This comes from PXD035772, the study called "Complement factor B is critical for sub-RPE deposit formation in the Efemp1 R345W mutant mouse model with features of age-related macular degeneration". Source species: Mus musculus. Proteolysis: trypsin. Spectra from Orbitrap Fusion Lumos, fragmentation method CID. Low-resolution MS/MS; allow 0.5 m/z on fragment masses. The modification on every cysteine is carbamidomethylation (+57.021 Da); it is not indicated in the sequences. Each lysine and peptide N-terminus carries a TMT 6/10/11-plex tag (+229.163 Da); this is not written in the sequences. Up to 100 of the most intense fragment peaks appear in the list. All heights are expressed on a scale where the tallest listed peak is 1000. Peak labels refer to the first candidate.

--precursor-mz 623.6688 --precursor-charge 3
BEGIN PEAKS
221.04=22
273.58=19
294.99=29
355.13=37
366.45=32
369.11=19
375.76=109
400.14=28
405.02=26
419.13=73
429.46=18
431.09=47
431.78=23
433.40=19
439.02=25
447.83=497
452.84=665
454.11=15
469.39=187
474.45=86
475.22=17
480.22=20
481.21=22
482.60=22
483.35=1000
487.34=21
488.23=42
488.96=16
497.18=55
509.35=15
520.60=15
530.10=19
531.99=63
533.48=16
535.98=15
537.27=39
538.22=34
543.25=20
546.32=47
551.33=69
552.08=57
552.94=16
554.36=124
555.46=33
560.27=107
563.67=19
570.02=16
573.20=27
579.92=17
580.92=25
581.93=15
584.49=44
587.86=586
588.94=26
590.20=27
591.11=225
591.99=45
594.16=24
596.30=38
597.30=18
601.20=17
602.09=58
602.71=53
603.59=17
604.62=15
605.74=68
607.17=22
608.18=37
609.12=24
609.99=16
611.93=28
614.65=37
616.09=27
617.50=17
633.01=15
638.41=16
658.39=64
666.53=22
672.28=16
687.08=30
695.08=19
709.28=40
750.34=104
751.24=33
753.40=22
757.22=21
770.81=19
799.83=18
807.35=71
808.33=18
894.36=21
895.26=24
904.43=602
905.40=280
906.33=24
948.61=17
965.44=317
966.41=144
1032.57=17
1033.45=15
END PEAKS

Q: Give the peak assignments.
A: 483.35 is b8(2+), 452.84 is y10(2+), 904.43 is y10, 447.83 is b7(2+), 965.44 is b8, 905.40 is y10 isotope, 966.41 is b8 isotope, 554.36 is y6, 375.76 is y8(2+), 560.27 is b10(2+), 750.34 is y8, 807.35 is y9, 497.18 is y5, 488.23 is y11(2+), 709.28 is b5, 537.27 is b3, 751.24 is y8 isotope, 555.46 is y6 isotope, 580.92 is y13(2+), 894.36 is b7, 808.33 is y9 isotope

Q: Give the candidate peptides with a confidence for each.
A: GLHGDQGAPGPVGPAGPR, 99%

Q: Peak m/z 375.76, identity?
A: m/z: 375.76 | Ion: y8(2+) | Description: the last 8 residues (PVGPAGPR), charge 2+